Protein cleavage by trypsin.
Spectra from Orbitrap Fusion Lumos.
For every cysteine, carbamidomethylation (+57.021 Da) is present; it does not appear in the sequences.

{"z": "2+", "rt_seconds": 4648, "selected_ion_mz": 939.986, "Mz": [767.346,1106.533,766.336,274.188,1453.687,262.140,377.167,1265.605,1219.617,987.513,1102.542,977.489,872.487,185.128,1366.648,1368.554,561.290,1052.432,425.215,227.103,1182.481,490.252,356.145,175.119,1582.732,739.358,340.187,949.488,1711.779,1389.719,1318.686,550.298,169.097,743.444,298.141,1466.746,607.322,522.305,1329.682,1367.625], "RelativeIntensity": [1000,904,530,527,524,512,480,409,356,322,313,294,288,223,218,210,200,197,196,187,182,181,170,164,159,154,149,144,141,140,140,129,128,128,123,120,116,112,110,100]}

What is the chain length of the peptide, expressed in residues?
It contains 17 residues.

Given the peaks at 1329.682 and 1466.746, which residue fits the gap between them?
The observed gap, 137.064, agrees with the residue mass of histidine (H), 137.059.

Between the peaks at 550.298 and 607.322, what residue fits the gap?
The distance between the peaks is 57.024, which fits the residue mass of glycine (G), 57.021.

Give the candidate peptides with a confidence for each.
IAVEHGCPLEIVAIN[Deamidated]DK (strong, 95%)

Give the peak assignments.
y2 = 262.140; y3 = 377.167; y4 = 490.252; y5 = 561.290; y12 = 1329.682; y13 = 1466.746; b2 = 185.128; b5 = 550.298; b6 = 607.322; b7 = 767.346; b9 = 977.489; b10 = 1106.533; b11 = 1219.617; b12 = 1318.686; b13 = 1389.719; a5 = 522.305; a7 = 739.358; int. PLE = 340.187

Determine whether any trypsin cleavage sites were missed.
The peptide contains none.

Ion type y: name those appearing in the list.
y2, y3, y4, y5, y12 and y13.